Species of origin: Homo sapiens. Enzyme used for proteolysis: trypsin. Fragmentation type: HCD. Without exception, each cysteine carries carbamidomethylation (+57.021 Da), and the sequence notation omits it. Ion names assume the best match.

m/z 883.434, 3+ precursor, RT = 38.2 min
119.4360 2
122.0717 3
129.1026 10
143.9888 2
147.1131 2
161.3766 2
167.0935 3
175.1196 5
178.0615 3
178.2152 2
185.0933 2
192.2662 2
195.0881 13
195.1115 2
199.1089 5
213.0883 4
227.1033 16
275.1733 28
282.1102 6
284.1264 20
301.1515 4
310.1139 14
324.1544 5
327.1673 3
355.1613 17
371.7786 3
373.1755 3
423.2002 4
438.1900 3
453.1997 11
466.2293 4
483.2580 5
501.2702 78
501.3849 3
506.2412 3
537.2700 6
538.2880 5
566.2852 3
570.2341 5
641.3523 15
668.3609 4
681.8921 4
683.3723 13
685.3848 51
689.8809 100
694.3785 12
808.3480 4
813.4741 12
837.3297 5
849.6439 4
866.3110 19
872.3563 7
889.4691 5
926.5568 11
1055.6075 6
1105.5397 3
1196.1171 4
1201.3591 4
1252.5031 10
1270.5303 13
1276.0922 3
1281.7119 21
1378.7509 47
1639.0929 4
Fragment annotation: {"175.1196": "y1+", "685.3848": "y5+", "813.4741": "y6+", "926.5568": "y7+", "1055.6075": "y8+", "1281.7119": "y10+", "641.3523": "y10++", "1378.7509": "y11+", "689.8809": "y11++", "195.0881": "b2+", "310.1139": "b3+", "423.2002": "b4+", "570.2341": "b5+", "872.3563": "b8+", "1270.5303": "b12+", "668.3609": "y5-NH3+", "167.0935": "a2+", "185.0933": "internal PD-CO", "195.1115": "internal PP", "199.1089": "internal TP", "213.0883": "internal PD", "227.1033": "internal PE", "324.1544": "internal PPE", "453.1997": "internal PPEE", "566.2852": "internal PPEEL", "694.3785": "internal PPEELK"}
Assignment: GHDLM(+15.99)SNTPDSVPPEELKPYHIR - 99%
Modified residues: oxidation on M5
Bond coverage: 12 of 22